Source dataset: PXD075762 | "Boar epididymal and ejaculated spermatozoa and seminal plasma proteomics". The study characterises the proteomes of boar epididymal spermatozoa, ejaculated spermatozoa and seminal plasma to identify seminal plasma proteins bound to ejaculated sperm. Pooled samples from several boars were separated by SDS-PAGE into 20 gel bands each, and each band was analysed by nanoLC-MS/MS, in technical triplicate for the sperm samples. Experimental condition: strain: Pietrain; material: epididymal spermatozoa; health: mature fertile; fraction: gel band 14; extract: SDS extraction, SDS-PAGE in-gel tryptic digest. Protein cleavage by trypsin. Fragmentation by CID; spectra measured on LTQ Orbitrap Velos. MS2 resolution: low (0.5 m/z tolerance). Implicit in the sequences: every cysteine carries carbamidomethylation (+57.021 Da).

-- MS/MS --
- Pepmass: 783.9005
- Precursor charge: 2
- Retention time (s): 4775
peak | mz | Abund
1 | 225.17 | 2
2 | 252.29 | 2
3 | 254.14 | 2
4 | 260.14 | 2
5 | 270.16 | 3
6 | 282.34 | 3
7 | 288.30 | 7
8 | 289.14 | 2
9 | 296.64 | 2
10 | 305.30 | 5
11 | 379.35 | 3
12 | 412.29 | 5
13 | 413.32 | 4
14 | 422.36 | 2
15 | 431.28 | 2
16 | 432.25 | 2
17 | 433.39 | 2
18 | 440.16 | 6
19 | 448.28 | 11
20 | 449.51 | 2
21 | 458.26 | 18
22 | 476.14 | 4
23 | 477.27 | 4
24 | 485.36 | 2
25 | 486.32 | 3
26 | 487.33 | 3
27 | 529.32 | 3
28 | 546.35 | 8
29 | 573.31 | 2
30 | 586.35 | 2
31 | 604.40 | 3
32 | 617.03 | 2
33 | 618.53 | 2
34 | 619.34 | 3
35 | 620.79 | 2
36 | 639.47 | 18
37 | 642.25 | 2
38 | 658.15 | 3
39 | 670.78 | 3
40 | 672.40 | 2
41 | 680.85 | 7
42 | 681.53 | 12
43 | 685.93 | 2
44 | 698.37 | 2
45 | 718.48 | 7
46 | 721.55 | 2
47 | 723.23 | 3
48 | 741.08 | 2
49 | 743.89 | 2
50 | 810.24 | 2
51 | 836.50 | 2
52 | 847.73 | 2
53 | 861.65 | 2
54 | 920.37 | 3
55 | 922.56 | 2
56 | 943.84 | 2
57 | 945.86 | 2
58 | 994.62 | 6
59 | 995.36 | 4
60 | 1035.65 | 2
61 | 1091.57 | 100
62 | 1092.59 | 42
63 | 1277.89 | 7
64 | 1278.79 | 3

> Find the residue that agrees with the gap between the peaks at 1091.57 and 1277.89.
The gap equals 186.32 and corresponds to tryptophan (W), which has a residue mass of 186.08.

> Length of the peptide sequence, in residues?
Number of residues: 13.

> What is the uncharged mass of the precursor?
The neutral mass is 1565.786 Da, from (m/z − 1.00728) × 2.

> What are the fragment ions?
y9+ = 1091.57, y9+ iso1 = 1092.59, b4-H2O+ = 458.26, y10++ = 639.47, a4+ = 448.28, y9++ = 546.35, y10+ = 1277.89, y3-NH3+ = 288.30, y8+ = 994.62, y3+ = 305.30, b4+ = 476.14, y10+ iso1 = 1278.79, y5+ = 604.40

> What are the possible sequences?
TSTWPYLNWIASK
Estimated confidence: 0.99

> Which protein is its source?
Acrosin (ACR, P08001), residues 274 to 286; the same sequence is also encoded elsewhere (other genes: 10).